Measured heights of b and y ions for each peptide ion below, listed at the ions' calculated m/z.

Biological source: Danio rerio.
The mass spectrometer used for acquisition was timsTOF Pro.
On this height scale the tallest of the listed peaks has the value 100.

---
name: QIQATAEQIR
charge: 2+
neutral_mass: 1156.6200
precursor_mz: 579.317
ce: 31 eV
masses: [242.150,288.203,370.208,416.262,441.246,542.293,545.304,613.330,616.341,717.389,742.373,788.426,870.432,916.485,1029.569]
heights: [41.8,17.3,35.1,42.2,24.0,8.0,71.5,26.2,100.0,48.0,4.4,74.2,13.3,69.3,19.6]
assignment: ["b2","y2","b3","y3","b4","b5","y4","b6","y5","y6","b7","y7","b8","y8","y9"]

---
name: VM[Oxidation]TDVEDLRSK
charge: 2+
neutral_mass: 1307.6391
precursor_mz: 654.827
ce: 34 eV
masses: [234.145,247.111,348.159,390.246,463.186,503.330,562.254,618.357,691.297,747.400,806.324,846.468,961.495,1062.543,1075.509,1209.578]
heights: [36.0,15.8,36.7,48.2,85.6,100.0,49.6,56.1,33.8,94.2,17.3,54.0,42.5,48.9,14.4,17.3]
assignment: ["y2","b2","b3","y3","b4","y4","b5","y5","b6","y6","b7","y7","y8","y9","b9","y10"]

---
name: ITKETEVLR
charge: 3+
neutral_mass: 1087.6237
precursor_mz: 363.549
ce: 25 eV
masses: [288.203,387.271,437.753,488.277,516.314,573.324,617.362,702.367,746.404,874.499]
heights: [22.7,35.9,28.8,27.3,14.6,12.6,71.2,11.6,100.0,17.2]
assignment: ["y2","y3","y7^2","y8^2","y4","b5","y5","b6","y6","y7"]

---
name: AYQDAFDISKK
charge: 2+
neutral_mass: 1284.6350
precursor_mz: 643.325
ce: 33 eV
masses: [235.108,275.208,362.240,363.166,475.324,478.193,549.230,590.351,737.419,808.456,923.483,1051.542]
heights: [66.7,100.0,86.4,39.4,39.4,16.7,33.3,56.1,72.7,37.9,33.3,34.8]
assignment: ["b2","y2","y3","b3","y4","b4","b5","y5","y6","y7","y8","y9"]

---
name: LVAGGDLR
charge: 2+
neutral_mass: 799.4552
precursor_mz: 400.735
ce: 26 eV
masses: [213.160,288.203,341.218,403.230,460.251,513.267,517.273,588.310,687.378]
heights: [16.2,29.9,8.3,4.6,15.4,27.4,100.0,89.2,31.1]
assignment: ["b2","y2","b4","y3","y4","b6","y5","y6","y7"]

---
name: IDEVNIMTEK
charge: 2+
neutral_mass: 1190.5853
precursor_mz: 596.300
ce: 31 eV
masses: [229.118,276.155,358.161,377.203,457.229,508.244,571.272,621.328,684.356,735.371,815.397,834.439,963.482,1078.509]
heights: [19.3,9.9,68.1,63.4,12.2,61.0,36.6,48.8,34.3,100.0,17.8,88.7,58.2,28.2]
assignment: ["b2","y2","b3","y3","b4","y4","b5","y5","b6","y6","b7","y7","y8","y9"]

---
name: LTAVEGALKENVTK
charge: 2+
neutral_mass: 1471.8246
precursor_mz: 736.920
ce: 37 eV
masses: [215.139,248.160,286.176,347.229,385.245,461.272,514.287,571.309,590.314,642.346,718.409,755.430,831.493,883.525,902.531,959.552,1012.567,1088.595,1187.663,1225.679,1258.700,1326.726]
heights: [43.6,36.2,61.7,24.5,36.2,69.1,100.0,25.5,85.1,9.6,59.6,36.2,51.1,9.6,26.6,71.3,23.4,56.4,24.5,11.7,27.7,9.6]
assignment: ["b2","y2","b3","y3","b4","y4","b5","b6","y5","b7","y6","b8","y7","b9","y8","y9","b10","y10","y11","b12","y12","b13"]

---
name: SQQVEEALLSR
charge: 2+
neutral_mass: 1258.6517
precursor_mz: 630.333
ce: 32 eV
masses: [216.098,262.151,344.156,375.235,443.225,488.319,559.356,572.267,688.399,701.310,772.347,817.441,916.510,1044.568]
heights: [41.4,100.0,35.2,8.6,37.5,57.8,21.1,49.2,39.8,33.6,15.6,63.3,38.3,24.2]
assignment: ["b2","y2","b3","y3","b4","y4","y5","b5","y6","b6","b7","y7","y8","y9"]

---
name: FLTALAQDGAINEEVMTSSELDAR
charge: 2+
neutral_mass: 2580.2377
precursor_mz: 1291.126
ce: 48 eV
masses: [246.156,261.160,361.183,362.207,433.245,474.267,546.329,603.310,617.366,690.342,745.424,777.374,860.451,878.421,988.510,1009.462,1101.594,1108.530,1237.573,1572.790]
heights: [75.3,53.4,64.4,74.0,32.9,46.6,42.5,24.7,100.0,50.7,15.1,69.9,26.0,12.3,35.6,12.3,26.0,34.3,57.5,12.3]
assignment: ["y2","b2","y3","b3","b4","y4","b5","y5","b6","y6","b7","y7","b8","y8","b10","y9","b11","y10","y11","b15"]

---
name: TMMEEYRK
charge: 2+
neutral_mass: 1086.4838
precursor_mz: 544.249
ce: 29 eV
masses: [233.095,303.214,364.136,466.277,493.179,595.320,724.362,855.403,986.443]
heights: [45.5,48.0,72.7,98.7,62.4,58.4,100.0,68.8,13.0]
assignment: ["b2","y2","b3","y3","b4","y4","y5","y6","y7"]